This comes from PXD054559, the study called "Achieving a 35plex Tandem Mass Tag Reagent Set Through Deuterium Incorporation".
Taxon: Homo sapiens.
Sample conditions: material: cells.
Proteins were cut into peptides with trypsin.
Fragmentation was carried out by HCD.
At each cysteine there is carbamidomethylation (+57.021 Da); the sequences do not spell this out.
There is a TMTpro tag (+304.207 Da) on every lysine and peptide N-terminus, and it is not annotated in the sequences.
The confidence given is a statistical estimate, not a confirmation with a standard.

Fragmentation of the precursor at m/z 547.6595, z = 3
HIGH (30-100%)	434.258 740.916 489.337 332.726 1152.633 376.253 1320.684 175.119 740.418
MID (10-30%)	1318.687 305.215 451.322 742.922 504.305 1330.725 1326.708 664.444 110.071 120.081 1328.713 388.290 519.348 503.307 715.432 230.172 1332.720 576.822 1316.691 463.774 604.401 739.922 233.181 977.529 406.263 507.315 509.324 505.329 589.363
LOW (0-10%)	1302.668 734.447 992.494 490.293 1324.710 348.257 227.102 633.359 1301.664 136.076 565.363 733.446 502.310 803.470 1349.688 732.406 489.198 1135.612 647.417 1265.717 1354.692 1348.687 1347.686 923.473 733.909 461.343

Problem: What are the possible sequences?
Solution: ALPEFDGKR (95%)

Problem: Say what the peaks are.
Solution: 120.08 (immonium F), 175.12 (y1), 305.22 (whole tag), 332.73 (y3^2+), 348.26 (a1), 376.25 (b1), 461.34 (a2), 463.77 (y5^2+), 489.20 (internal PEFD), 489.34 (b2), 576.82 (y7^2+), 633.36 (y8^2+), 647.42 (y3-NH3), 664.44 (y3), 715.43 (b4), 977.53 (b6), 1135.61 (y7-NH3), 1152.63 (y7), 1265.72 (y8)

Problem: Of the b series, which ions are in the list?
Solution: b1, b2, b4 and b6.

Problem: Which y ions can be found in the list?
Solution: y1, y3, y5, y7 and y8.

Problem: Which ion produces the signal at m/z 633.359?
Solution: The peak at m/z 633.359 is y8^2+: the last 8 residues (LPEFDGKR), charge 2+.

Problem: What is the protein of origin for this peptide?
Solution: Putative endoplasmin-like protein (HSP90B2P, Q58FF3), residues 218 to 226; number of other genes with the same peptide: 1.